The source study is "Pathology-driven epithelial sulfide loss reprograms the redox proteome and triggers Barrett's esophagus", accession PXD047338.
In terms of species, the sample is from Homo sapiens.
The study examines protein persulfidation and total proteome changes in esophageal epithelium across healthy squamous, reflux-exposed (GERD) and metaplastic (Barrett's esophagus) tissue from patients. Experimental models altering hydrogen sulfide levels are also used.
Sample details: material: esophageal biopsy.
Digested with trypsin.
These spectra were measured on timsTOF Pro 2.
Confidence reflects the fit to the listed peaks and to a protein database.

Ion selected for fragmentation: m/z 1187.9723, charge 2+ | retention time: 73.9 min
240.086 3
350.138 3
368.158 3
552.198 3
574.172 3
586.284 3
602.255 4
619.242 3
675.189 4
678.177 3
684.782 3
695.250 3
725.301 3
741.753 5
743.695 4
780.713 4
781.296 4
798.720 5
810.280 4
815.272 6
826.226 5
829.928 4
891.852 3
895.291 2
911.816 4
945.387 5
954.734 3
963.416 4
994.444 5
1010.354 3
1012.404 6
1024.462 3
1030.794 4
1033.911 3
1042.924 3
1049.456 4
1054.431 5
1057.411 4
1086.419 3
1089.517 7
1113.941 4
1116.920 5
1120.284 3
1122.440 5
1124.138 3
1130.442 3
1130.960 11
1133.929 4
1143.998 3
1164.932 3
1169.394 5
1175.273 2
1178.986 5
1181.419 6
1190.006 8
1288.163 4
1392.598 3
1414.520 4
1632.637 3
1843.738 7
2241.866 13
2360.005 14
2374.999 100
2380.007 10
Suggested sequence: EQQDLEFAKEM(ox)AEDDDDSFP (prob. 90%)
Mods: oxidation on M11 | Elemental formula: C99H143N23O43S | Theoretical neutral mass: 2373.9431 Da | Share of listed intensity explained: 12% | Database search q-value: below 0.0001 | From protein: 26S proteasome non-ATPase regulatory subunit 3 (PSMD3, O43242) | Observed mass: 2373.930 Da
Fragment annotation:
695.25 y6
810.28 y7
1010.35 y9
1414.52 y12
1632.64 y14
1089.52 b9
1130.44 b19²⁺
368.16 b3-H2O
725.30 b6-H2O
2241.87 b19-H2O